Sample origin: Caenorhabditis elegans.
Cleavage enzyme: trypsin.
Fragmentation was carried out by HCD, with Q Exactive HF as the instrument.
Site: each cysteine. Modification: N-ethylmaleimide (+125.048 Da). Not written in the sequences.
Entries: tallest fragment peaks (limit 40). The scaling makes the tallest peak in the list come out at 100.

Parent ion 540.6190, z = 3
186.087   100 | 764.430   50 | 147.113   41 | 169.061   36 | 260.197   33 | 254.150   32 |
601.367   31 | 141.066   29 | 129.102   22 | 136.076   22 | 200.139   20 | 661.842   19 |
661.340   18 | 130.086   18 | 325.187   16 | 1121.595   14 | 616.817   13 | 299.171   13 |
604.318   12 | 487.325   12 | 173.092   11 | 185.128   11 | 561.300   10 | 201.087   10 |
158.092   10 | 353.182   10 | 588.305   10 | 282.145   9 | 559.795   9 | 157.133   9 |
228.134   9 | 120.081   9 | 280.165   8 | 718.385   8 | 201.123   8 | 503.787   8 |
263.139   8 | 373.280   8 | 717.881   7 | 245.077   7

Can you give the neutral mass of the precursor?
1618.835 Da; that is (m/z − 1.00728) times 3.

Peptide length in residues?
Number of residues: 13.

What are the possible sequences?
ANIAEDK(gg)YNNILK 99%

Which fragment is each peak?
y1-H2O = 129.102, y1-NH3 = 130.086, imm(Y) = 136.076, y1 = 147.113, IA-CO internal = 157.133, a2 = 158.092, b2-NH3 = 169.061, AE-CO internal = 173.092, IA internal = 185.128, b2 = 186.087, NI-CO internal = 200.139, AE internal = 201.087, NI internal = 228.134, ED internal = 245.077, y2 = 260.197, b3-NH3 = 282.145, b3 = 299.171, b4-NH3 = 353.182, y3 = 373.280, y4 = 487.325, y7++ = 503.787, y8++ = 561.300, y5 = 601.367, y9-H2O++ = 616.817, y10++ = 661.340, y10++ isotope = 661.842, y11++ = 717.881, y11++ isotope = 718.385, y6 = 764.430, y8 = 1121.595

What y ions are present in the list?
y1, y2, y3, y4, y5, y6, y7, y8, y10 and y11.